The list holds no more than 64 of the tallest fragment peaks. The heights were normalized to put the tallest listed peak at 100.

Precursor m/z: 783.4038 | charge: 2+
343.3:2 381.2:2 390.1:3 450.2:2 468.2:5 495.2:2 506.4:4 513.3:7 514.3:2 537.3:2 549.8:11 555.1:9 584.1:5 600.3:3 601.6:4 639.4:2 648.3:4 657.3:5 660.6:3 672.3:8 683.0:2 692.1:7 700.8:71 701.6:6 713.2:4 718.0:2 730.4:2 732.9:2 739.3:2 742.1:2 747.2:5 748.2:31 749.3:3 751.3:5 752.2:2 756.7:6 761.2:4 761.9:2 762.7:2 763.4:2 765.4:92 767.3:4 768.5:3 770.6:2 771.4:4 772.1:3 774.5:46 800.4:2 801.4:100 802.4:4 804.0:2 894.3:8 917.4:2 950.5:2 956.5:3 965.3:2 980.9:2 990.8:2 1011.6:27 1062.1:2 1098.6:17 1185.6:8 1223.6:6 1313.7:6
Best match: [TMT6plex]-LGGGSAEPLSSQSF [99%]
Modifications: a TMT 6/10/11-plex tag on the N-terminus | Mass error: -0.3 ppm | Backbone bonds with an ion: 8 of 13 | Measured neutral mass: 1564.793 Da | Termini: one end was not made by the enzyme | Stretches of unproven order: G2-S5, P8-L9, S13-F14
Identified fragments: 343.3 is b1 | 381.2 is y3 | 468.2 is y4 | 537.3 is y5-H2O | 555.1 is y5 | 672.3 is b6 | 765.4 is y7 | 774.5 is precursor-H2O(2+) | 801.4 is b7 | 802.4 is b7 isotope | 965.3 is y9 | 1011.6 is b9 | 1098.6 is b10 | 1185.6 is b11 | 1223.6 is y13 | 1313.7 is b12

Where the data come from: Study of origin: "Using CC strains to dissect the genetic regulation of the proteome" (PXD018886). The analysed material came from Mus musculus. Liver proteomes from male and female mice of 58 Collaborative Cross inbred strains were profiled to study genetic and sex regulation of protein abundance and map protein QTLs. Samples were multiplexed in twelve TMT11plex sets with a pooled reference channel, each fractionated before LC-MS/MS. Liver lysed in urea/EPPS, reduced, alkylated, Lys-C/trypsin digested, TMT11plex labelled with pooled reference channel, basic pH reversed-phase fractionation (12 of 24 fractions), nanoLC on Accucore C18, Orbitrap Fusion Lumos SPS-MS3. Sample details: material: liver; strain: Collaborative Cross inbred strains (mixed); mixed: 10 Collaborative Cross mice of both sexes plus pooled reference channel. Digested with trypsin. Spectra from Orbitrap Fusion Lumos, fragmentation method CID. Fragment tolerance: 0.5 m/z.